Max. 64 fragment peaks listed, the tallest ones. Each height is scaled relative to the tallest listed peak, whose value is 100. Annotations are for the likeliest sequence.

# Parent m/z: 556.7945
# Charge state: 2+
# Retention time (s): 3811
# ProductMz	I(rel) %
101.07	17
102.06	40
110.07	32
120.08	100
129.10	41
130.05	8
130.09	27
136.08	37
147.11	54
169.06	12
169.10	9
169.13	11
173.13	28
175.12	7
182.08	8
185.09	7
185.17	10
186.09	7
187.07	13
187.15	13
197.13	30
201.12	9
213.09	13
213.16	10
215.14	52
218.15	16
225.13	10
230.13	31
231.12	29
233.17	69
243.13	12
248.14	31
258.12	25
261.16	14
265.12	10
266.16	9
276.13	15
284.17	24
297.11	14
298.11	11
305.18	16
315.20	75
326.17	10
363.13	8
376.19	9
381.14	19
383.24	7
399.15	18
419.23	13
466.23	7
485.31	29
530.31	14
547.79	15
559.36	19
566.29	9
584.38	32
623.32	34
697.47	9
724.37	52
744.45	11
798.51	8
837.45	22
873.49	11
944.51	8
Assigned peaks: 147.11 [y1 +K] | 218.15 [y2 +A] | 305.18 [y3 +S] | 419.23 [y4 +N] | 566.29 [y5 +F] | 623.32 [y6 +G] | 724.37 [y7 +T] | 837.45 [y8 +I] | 276.13 [b2 +QF] | 129.10 [y1-18] | 130.09 [y1-17] | 201.12 [y2-17] | 258.12 [b2-18] | 101.07 [a1] | 248.14 [a2] | 547.79 [precursor-18^2] | 120.08 [immonium F]
Call: QFITGFNSAK
P(correct): 99%
Modified residues: none
Formula: C51H77N13O15
Calculated monoisotopic mass: 1111.5662 Da
Error: +7.4 ppm
Backbone bonds with an ion: 8 of 9
Species: Candida albicans
Measured neutral mass: 1111.574 Da
Residues whose order the peaks leave open: Q1-F2
Apparently also in the isolation window: EGETLVGLPAK (2+, m/z 557.31): 187.07 [b2] | 315.20 [y3] | 485.31 [y5] | 584.38 [y6] | 697.47 [y7] | 798.51 [y8]

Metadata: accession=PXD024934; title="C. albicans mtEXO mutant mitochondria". The sample under study is from Candida albicans. The sample: material: isolated mitochondria; extract: FASP trypsin digest. Protein cleavage by trypsin. How were the spectra acquired? On LTQ Orbitrap Elite, using HCD.